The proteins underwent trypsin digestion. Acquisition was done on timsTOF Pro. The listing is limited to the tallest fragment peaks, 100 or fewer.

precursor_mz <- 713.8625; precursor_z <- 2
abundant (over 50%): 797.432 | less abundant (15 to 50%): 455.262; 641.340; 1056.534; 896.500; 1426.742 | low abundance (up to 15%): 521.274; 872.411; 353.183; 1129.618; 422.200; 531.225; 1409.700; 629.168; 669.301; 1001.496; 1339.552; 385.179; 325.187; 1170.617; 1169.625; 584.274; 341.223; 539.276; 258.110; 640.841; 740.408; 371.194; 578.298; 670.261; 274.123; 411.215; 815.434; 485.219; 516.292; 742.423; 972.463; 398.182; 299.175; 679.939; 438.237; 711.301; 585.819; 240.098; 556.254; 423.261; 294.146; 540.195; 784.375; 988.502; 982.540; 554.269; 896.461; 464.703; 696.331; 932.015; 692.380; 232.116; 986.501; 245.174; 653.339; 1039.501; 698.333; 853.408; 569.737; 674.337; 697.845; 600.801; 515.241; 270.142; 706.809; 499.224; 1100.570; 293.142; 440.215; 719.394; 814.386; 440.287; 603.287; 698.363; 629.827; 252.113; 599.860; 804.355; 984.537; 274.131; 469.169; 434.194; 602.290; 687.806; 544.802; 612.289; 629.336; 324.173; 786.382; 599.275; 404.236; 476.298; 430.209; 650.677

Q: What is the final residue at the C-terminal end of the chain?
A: K (lysine).

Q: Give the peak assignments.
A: 240.098 is b2-H2O; 258.110 is b2; 274.123 is internal IC[Carbamidomethyl]; 353.183 is b3-H2O; 371.194 is b3; 398.182 is internal WPN; 438.237 is y4-NH3; 455.262 is y4; 531.225 is b4; 612.289 is b5-H2O; 641.340 is y5; 669.301 is b6-H2O; 740.408 is y6; 786.382 is b7; 797.432 is y7; 896.500 is y8; 972.463 is b8; 1039.501 is y9-NH3; 1056.534 is y9; 1169.625 is y10

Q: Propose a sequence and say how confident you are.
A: EQIC[Carbamidomethyl]VGVWPNPK (confidence 99%)

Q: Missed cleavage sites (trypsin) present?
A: No missed sites.

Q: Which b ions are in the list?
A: b2, b3, b4, b7 and b8.

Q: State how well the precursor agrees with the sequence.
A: Since the calculated m/z is 713.8610, the error works out to +2.1 ppm.

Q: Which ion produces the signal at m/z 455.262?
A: The signal at m/z 455.262 is annotated y4: the last 4 residues (PNPK), charge 1+.